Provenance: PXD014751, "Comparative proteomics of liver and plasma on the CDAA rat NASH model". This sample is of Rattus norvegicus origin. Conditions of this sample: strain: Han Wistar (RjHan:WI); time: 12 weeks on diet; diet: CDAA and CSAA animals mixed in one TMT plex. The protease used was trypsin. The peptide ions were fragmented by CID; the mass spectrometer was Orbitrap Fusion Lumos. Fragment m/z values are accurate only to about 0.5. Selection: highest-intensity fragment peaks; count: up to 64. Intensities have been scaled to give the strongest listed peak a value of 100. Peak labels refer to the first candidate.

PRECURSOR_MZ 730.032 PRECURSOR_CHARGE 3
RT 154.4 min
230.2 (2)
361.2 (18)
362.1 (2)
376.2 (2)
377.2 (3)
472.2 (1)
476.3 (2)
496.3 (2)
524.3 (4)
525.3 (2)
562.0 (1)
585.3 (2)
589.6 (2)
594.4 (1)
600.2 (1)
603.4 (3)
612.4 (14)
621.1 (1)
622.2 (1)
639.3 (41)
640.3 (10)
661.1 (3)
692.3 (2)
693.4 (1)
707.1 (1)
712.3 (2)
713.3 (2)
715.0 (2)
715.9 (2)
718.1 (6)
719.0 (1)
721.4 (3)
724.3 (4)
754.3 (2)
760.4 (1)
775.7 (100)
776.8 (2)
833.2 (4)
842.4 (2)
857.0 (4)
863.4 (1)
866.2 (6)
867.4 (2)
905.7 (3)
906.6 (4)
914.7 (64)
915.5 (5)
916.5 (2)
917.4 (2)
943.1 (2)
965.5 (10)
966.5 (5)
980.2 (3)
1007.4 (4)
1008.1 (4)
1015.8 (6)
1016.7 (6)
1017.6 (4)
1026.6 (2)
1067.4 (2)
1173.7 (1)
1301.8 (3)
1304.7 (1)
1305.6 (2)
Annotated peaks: 361.2 -> y3 | 639.3 -> y5 | 1067.4 -> y9 | 612.4 -> y10^2 | 906.6 -> y16^2 | 377.2 -> b1 | 524.3 -> b2 | 965.5 -> b7 | 718.1 -> b11^2 | 775.7 -> b12^2 | 857.0 -> b13^2 | 914.7 -> b14^2 | 943.1 -> b15^2 | 1007.4 -> b16^2 | 362.1 -> y3 13C | 525.3 -> b2 13C | 640.3 -> y5 13C
Candidate: [TMT6plex]-FFPASADRTVIDYN[Deamidated]GER (prob. 99%)
PTMs: a TMT 6/10/11-plex tag on the N-terminus and deamidation on N14 | Calculated mass: 2187.0799 Da | Intensity explained: 71% | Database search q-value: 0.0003 | Protein: Protein disulfide-isomerase (P4hb, P04785) | Protein positions: 447-463 | Organism: Rattus norvegicus | Measured neutral mass: 2187.074 Da